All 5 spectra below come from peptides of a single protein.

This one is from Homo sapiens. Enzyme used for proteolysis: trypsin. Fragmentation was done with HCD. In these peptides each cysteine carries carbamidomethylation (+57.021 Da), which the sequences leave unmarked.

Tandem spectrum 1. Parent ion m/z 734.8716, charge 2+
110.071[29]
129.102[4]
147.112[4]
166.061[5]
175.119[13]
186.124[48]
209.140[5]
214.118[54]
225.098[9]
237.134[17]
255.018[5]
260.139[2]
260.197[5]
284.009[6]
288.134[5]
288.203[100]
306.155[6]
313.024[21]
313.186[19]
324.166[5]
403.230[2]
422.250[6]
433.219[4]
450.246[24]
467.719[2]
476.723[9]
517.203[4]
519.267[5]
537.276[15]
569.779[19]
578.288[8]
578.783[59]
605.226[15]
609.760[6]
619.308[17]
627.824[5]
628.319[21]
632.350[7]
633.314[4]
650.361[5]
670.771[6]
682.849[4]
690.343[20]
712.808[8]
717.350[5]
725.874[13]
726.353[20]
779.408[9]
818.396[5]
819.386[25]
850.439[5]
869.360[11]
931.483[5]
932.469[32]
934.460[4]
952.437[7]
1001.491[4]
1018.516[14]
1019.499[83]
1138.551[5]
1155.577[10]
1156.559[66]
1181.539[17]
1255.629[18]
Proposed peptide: NVVHSLEASEN[+0.9840]IR
Estimated confidence: secure, 99%
Lower-ranked matches: none found
Assigned peaks: {"y1": 175.119, "y2": 288.203, "y3": 403.230, "y5": 619.308, "y6": 690.343, "y7": 819.386, "y8": 932.469, "y9": 1019.499, "y10": 1156.559, "y10++": 578.783, "y11": 1255.629, "y11++": 628.319, "b2": 214.118, "b3": 313.186, "b4": 450.246, "b5": 537.276, "b6": 650.361, "b7": 779.408, "b8": 850.439, "b11": 1181.539, "y9-H2O": 1001.491, "y10-H2O": 1138.551, "y10-H2O++": 569.779, "b4-NH3": 433.219, "b5-H2O": 519.267, "b6-H2O": 632.350, "a2": 186.124, "a4": 422.250, "prec-H2O++": 725.874, "prec-NH3++": 726.353, "internal VH-CO": 209.140, "internal HS": 225.098, "internal VH": 237.134, "internal VHS-H2O": 306.155, "internal VHS": 324.166, "imm H": 110.071}

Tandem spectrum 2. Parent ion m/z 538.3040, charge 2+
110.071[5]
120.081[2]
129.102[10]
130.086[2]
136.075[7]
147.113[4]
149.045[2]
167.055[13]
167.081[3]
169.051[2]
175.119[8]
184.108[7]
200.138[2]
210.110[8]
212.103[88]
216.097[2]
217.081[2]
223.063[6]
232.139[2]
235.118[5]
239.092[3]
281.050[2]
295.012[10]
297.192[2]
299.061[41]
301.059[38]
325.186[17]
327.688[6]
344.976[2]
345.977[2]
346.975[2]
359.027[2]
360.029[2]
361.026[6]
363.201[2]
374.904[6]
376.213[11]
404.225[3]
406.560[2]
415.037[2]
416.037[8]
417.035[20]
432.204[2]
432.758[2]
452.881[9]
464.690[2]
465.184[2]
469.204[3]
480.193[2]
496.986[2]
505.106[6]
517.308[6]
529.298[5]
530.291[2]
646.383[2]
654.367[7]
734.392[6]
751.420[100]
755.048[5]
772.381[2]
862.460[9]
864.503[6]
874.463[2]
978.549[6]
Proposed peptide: PNIPHLQTR
Estimated confidence: secure, 99%
Lower-ranked matches: none found
Assigned peaks: {"y1": 175.119, "y3": 404.225, "y4": 517.308, "y5": 654.367, "y5++": 327.688, "y6": 751.420, "y6++": 376.213, "y7": 864.503, "y7++": 432.758, "y8": 978.549, "b2": 212.103, "b3": 325.186, "y6-NH3": 734.392, "a2": 184.108, "a3": 297.192, "prec-H2O++": 529.298, "internal PH": 235.118, "imm H": 110.071}

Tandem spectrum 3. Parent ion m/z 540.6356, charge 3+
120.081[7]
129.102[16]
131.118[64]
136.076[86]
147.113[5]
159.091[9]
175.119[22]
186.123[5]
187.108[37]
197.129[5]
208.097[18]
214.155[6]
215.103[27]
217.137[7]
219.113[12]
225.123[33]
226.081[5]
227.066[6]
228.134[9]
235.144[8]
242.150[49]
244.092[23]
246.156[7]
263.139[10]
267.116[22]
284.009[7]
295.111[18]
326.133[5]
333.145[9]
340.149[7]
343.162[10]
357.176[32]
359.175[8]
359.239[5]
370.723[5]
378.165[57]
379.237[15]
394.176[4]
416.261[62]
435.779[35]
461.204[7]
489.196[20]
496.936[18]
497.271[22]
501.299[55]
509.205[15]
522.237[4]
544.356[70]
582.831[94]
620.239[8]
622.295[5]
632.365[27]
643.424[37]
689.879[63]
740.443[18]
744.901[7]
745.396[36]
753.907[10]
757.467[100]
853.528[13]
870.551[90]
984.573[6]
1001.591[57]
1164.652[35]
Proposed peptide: LQDVYMLNVKGLAR
Estimated confidence: secure, 99%
Lower-ranked matches: none found
Assigned peaks: {"y1": 175.119, "y2": 246.156, "y3": 359.239, "y4": 416.261, "y5": 544.356, "y6": 643.424, "y7": 757.467, "y7++": 379.237, "y8": 870.551, "y8++": 435.779, "y9": 1001.591, "y9++": 501.299, "y10": 1164.652, "y10++": 582.831, "y11++": 632.365, "y12++": 689.879, "y13++": 753.907, "b2": 242.150, "b3": 357.176, "y7-NH3": 740.443, "y7-NH3++": 370.723, "y8-NH3": 853.528, "y9-NH3": 984.573, "y13-H2O++": 744.901, "y13-NH3++": 745.396, "b2-NH3": 225.123, "b3-NH3": 340.149, "a2": 214.155, "internal KG": 186.123, "internal DV-CO": 187.108, "internal DV": 215.103, "internal LN": 228.134, "internal VY-CO": 235.144, "internal QD": 244.092, "internal VY": 263.139, "internal YM-CO": 267.116, "internal YM": 295.111, "internal QDV": 343.162, "internal MLN": 359.175, "internal DVY": 378.165, "internal VYM": 394.176, "internal DVYM": 509.205, "internal YMLN": 522.237, "imm Y": 136.076}

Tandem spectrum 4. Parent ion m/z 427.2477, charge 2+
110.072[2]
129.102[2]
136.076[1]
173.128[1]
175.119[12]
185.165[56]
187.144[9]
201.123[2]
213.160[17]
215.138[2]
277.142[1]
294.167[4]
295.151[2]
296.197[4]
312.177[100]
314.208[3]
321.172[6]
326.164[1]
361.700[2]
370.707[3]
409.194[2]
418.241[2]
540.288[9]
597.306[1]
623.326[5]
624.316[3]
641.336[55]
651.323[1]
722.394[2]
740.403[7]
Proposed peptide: LVTLN[+0.9840]HR
Estimated confidence: secure, 99%
Lower-ranked matches: none found
Assigned peaks: {"y1": 175.119, "y2": 312.177, "y4": 540.288, "y5": 641.336, "y5++": 321.172, "y6": 740.403, "y6++": 370.707, "b2": 213.160, "b3": 314.208, "y2-H2O": 294.167, "y2-NH3": 295.151, "y3-H2O": 409.194, "y5-H2O": 623.326, "y5-NH3": 624.316, "y6-H2O": 722.394, "y6-H2O++": 361.700, "b3-H2O": 296.197, "a2": 185.165, "prec-H2O++": 418.241, "internal VT-CO": 173.128, "internal TL-CO": 187.144, "internal VT": 201.123, "internal TL": 215.138, "imm H": 110.072}

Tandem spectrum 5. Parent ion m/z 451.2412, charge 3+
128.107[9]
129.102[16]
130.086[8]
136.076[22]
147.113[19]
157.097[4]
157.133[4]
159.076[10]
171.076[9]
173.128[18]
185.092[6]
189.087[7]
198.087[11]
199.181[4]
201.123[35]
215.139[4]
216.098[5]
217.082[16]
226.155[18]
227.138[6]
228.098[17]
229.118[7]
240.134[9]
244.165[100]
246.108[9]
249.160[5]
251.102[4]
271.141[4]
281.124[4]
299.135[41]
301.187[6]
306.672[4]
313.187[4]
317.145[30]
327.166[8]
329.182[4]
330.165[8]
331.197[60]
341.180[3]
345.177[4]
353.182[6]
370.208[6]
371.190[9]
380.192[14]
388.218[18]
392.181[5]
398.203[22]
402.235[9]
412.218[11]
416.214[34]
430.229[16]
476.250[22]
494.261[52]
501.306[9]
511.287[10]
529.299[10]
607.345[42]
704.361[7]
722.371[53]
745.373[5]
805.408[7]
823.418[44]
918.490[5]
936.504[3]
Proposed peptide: VTGSAITDLYSPK
Estimated confidence: secure, 99%
Lower-ranked matches: none found
Assigned peaks: {"y1": 147.113, "y2": 244.165, "y3": 331.197, "y4": 494.261, "y5": 607.345, "y6": 722.371, "y7": 823.418, "y8": 936.504, "b2": 201.123, "b4": 345.177, "b5": 416.214, "b6": 529.299, "b8": 745.373, "y1-H2O": 129.102, "y1-NH3": 130.086, "y2-H2O": 226.155, "y2-NH3": 227.138, "y3-H2O": 313.187, "y3-H2O++": 157.097, "y4-H2O": 476.250, "y6-H2O": 704.361, "y7-H2O": 805.408, "y8-H2O": 918.490, "b3-H2O": 240.134, "b4-H2O": 327.166, "b5-H2O": 398.203, "b6-H2O": 511.287, "a2": 173.128, "a5": 388.218, "a6": 501.306, "internal TG": 159.076, "internal SP": 185.092, "internal TD-CO": 189.087, "internal GSA-H2O": 198.087, "internal IT": 215.139, "internal GSA": 216.098, "internal TD": 217.082, "internal TGS-H2O": 228.098, "internal DL": 229.118, "internal TGS": 246.108, "internal YS": 251.102, "internal TGSA": 317.145, "internal GSAI": 329.182, "internal ITD": 330.165, "internal DLY": 392.181, "imm Y": 136.076}

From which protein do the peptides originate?
Prolyl 4-hydroxylase subunit alpha-3 (P4HA3, Q7Z4N8).

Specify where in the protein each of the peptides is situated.
NVVHSLEASENIR (102-114), LQDVYMLNVKGLAR (143-156), VTGSAITDLYSPK (162-174), PNIPHLQTR (290-298), LVTLNHR (403-409).

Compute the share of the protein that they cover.
56 of 544 amino acid residues (10%).